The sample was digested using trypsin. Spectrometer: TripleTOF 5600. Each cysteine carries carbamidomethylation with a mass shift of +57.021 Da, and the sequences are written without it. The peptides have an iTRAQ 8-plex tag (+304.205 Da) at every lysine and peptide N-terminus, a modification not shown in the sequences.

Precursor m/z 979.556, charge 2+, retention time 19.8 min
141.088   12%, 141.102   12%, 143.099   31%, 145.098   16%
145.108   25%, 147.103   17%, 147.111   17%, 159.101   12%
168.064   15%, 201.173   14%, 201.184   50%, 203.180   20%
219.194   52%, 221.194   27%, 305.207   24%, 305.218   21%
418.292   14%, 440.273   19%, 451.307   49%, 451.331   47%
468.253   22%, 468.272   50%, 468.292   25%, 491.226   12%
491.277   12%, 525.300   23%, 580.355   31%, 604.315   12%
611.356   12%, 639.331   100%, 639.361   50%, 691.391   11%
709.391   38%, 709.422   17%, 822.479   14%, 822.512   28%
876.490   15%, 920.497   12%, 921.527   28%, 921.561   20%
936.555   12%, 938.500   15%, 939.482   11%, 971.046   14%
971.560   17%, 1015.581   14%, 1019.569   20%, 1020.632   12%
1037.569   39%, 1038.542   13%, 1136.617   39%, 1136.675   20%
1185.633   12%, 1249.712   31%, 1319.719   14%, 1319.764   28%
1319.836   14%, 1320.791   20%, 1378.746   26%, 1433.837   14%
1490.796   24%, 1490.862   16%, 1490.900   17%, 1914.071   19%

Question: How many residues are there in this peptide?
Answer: Its length is 12 residues.

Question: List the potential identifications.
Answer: YGNPTTVVLEEK 0.99

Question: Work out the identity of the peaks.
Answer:
* 580.355 = y2
* 709.391 = y3
* 822.479 = y4
* 921.561 = y5
* 1020.632 = y6
* 1319.764 = y9
* 1433.837 = y10
* 1490.862 = y11
* 468.272 = b1
* 525.300 = b2
* 639.331 = b3
* 938.500 = b6
* 1037.569 = b7
* 1136.617 = b8
* 1249.712 = b9
* 1378.746 = b10
* 691.391 = y3-H2O
* 1490.796 = b11-NH3
* 440.273 = a1
* 611.356 = a3
* 971.046 = p-NH3^2+